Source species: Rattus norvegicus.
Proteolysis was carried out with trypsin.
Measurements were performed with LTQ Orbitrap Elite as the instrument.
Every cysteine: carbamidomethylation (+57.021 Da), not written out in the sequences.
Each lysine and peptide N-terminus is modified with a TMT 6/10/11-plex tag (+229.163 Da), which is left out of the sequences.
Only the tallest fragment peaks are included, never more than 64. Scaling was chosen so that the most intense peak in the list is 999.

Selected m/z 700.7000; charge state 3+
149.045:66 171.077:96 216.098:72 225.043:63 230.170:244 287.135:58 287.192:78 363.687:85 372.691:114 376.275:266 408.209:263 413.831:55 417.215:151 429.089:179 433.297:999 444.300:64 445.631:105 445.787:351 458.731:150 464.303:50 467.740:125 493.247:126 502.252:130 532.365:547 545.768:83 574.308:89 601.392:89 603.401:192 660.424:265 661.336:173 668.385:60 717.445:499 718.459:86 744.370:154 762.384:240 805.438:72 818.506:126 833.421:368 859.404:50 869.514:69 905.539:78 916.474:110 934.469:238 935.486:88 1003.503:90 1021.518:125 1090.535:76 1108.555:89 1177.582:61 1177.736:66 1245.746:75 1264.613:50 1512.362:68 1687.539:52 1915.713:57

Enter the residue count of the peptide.
Its length is 19 residues.

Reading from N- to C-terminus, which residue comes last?
That is lysine (K).

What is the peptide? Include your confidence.
EGTGSTATSSSSTGGAVGK
Confidence: 99%

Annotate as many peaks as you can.
int(GTG) (216.10), cleaved tag (230.17), int(TGGA) (287.14), y1 (376.28), y2 (433.30), y3 (532.37), b4 (574.31), y4 (603.40), y5 (660.42), b5 (661.34), y6 (717.45), b6-H2O (744.37), b6 (762.38), b7 (833.42), b8 (934.47)